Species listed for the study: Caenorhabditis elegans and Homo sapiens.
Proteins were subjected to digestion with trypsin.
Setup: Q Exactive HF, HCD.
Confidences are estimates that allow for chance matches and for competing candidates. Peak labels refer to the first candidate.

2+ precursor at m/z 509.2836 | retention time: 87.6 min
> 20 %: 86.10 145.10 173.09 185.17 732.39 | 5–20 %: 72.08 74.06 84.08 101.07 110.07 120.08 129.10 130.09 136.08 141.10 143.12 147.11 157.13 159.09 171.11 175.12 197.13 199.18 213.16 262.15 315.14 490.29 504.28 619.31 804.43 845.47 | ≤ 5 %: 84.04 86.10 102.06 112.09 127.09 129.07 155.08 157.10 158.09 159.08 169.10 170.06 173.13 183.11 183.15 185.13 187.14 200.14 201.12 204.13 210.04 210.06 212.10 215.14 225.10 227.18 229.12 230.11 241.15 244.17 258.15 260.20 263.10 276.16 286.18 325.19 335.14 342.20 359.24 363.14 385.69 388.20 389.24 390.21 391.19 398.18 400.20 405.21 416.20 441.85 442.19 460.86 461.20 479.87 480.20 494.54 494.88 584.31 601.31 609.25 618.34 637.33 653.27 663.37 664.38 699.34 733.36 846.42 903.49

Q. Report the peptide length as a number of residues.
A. Residues: 9.

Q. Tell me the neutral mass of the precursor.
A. 1016.553 Da, calculated as (m/z − 1.00728) × 2.

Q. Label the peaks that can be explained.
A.
- Imm-L/I, 86.10
- b2, 173.09
- y6, 732.39
- a2, 145.10
- y5, 619.31
- y1, 175.12
- y4, 504.28
- y7, 845.47
- y2, 262.15
- a1, 74.06
- internal-IL-CO, 199.18
- internal-AI-CO, 157.13
- b3, 286.18
- Imm-E-H2O, 84.04
- internal-LD-CO, 201.12
- internal-AI, 185.13
- Imm-E, 102.06
- Imm-R-NH3, 112.09
- y3, 391.19
- internal-ILD, 342.20
- internal-LD, 229.12
- internal-IL, 227.18
- b2-H2O, 155.08
- y1-NH3, 158.09

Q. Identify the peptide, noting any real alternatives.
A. TAILDLESR [99%]

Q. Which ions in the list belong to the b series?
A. b2 and b3.

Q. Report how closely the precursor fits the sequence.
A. Using the theoretical m/z of 509.2824, one obtains an error of +2.4 ppm.

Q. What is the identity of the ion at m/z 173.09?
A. m/z 173.09 is identified as b2, representing the first 2 residues (TA), charge 1+.

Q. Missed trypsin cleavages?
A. None were missed.